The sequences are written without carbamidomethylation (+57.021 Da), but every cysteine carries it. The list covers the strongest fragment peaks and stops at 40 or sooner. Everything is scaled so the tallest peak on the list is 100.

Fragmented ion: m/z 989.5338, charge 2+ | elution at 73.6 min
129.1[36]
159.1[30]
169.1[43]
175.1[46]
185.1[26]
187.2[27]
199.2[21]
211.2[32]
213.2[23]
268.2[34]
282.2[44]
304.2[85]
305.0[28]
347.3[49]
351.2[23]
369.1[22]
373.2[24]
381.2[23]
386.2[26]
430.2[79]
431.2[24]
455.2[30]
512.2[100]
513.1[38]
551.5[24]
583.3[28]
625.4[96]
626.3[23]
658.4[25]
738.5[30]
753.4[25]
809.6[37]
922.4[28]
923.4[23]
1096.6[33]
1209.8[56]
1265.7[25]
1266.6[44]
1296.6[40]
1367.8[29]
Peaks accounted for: 175.1 y1 +R, 386.2 y3 +PN, 625.4 y6 +PAA, 738.5 y7 +L, 809.6 y8 +A, 922.4 y9 +L, 1209.8 y12 +GTE, 1296.6 y13 +S, 1367.8 y14 +A, 211.2 b2 +LP, 282.2 b3 +A, 381.2 b4 +V, 583.3 a6, 626.3 y6 13C
Assignment: LPAVTEASGTELALPAAPNR
Assignment confidence: 99%
Formula: C86H144N24O29
Calculated mass: 1977.0531 Da
Precursor mass error: -0.0 ppm
Share of listed intensity explained: 36%
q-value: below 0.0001
Source protein: D-alanine--D-alanine ligase (ddl, A0QUZ7)
Organism: Mycolicibacterium smegmatis
Order not fixed by the main ion series: L1-P2, T5-E6, G9-E11, P15-A17, P18-N19

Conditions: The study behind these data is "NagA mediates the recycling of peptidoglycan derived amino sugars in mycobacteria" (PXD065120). Taxon: Mycolicibacterium smegmatis. The sample: material: whole cells; medium: Middlebrook 7H9; time: mid-exponential phase (OD600 0.8); genotype: wild type. Proteins were proteolysed with trypsin. The experiment used Orbitrap Fusion as its mass spectrometer. Fragments were measured at unit resolution, so match them within 0.5 m/z.